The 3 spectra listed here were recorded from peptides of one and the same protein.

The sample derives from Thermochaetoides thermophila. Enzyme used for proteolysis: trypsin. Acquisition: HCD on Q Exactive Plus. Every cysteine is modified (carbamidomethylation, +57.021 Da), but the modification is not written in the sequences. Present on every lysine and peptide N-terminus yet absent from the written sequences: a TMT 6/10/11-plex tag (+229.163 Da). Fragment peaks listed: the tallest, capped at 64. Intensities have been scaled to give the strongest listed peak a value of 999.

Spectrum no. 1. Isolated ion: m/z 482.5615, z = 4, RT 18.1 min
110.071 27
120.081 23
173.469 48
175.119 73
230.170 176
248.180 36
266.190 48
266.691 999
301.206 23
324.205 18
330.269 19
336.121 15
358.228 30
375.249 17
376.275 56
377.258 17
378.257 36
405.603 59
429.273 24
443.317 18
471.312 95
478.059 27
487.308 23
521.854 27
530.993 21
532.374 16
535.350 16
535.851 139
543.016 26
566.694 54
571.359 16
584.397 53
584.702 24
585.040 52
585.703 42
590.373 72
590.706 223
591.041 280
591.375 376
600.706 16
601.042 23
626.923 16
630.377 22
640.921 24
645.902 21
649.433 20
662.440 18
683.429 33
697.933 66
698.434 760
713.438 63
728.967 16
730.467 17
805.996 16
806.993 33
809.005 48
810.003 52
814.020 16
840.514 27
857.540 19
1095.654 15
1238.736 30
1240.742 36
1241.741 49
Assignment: AGLLEKPLDKR
Match confidence: very strong
What each peak is: 266.691 = y2 2+, 698.434 = b9 2+, 230.170 = whole tag, 535.851 = b6 2+, 471.312 = b3, 175.119 = y1, 713.438 = b5, 405.603 = y6 3+, 584.397 = b4, 585.040 = b10 3+, 683.429 = int. KPLD, 358.228 = b2, 840.514 = y5-NH3, 478.059 = prec-H2O 4+, 543.016 = y10 3+, 640.921 = b8 2+, 429.273 = y5 2+, 301.206 = b1, 487.308 = int. EK, 630.377 = y3-NH3, 857.540 = y5, 324.205 = y3 2+, 443.317 = a3, 532.374 = y2, 728.967 = y8 2+, 814.020 = y10 2+

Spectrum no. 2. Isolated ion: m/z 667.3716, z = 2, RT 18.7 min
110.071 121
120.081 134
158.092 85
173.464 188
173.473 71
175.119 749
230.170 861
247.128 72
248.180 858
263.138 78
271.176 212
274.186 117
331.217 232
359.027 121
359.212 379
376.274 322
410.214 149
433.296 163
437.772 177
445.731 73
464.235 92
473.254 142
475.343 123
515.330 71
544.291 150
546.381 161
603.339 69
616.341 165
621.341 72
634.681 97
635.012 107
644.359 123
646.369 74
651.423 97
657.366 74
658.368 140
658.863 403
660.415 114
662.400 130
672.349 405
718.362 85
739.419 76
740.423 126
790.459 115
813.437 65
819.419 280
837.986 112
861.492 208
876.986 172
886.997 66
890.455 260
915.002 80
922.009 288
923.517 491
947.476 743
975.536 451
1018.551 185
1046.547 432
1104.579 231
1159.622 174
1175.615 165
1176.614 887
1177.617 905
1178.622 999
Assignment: ENAQFAGVIR
Match confidence: very strong
What each peak is: 230.170 = whole tag, 175.119 = y1, 947.476 = b7, 975.536 = y9, 1046.547 = b8, 672.349 = b4, 658.863 = prec-NH3 2+, 359.212 = b1, 819.419 = b5, 890.455 = b6, 331.217 = a1, 271.176 = y2-NH3, 861.492 = y8, 1018.551 = a8, 1159.622 = b9, 544.291 = b3, 473.254 = b2, 658.368 = prec-H2O 2+, 120.081 = F immonium, 662.400 = y6, 644.359 = a4, 790.459 = y7, 158.092 = y1-NH3, 515.330 = y5

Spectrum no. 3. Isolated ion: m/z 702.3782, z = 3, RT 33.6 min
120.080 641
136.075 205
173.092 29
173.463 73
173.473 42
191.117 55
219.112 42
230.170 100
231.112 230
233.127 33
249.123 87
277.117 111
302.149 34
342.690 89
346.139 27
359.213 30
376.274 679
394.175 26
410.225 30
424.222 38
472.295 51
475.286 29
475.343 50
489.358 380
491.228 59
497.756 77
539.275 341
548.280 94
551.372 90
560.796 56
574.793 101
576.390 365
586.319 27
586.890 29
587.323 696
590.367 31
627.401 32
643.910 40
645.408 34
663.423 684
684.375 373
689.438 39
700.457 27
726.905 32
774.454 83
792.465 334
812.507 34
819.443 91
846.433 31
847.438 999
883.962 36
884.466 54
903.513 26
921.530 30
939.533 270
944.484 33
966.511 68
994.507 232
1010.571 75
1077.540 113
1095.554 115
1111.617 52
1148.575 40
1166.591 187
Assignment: ELDPYFTAFESSIK
Match confidence: very strong
What each peak is: 847.438 = b5, 587.323 = b3, 663.423 = y4, 376.274 = y1, 120.080 = F immonium, 489.358 = y2, 684.375 = b4, 576.390 = y3, 792.465 = y5, 939.533 = y6, 994.507 = b6, 231.112 = int. FT-H2O, 136.075 = Y immonium, 1166.591 = b8, 1095.554 = b7, 1077.540 = b7-H2O, 277.117 = int. FE, 230.170 = whole tag, 819.443 = a5, 249.123 = int. FT, 774.454 = y5-H2O, 1010.571 = y7, 966.511 = a6, 191.117 = int. AF-CO, 1111.617 = y8, 472.295 = b2, 219.112 = int. AF, 1148.575 = b8-H2O, 645.408 = y4-H2O, 359.213 = b1, 921.530 = y6-H2O, 173.092 = int. TA

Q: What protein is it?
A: mRNA-capping enzyme subunit alpha (CTHT_0023020, G0S4P1, Chaetomium thermophilum).

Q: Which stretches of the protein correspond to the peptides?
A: ELDPYFTAFESSIK (284-297), ENAQFAGVIR (379-388), AGLLEKPLDKR (795-805).

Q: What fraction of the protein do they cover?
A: Residue count: 35 covered of 1043 total (3%).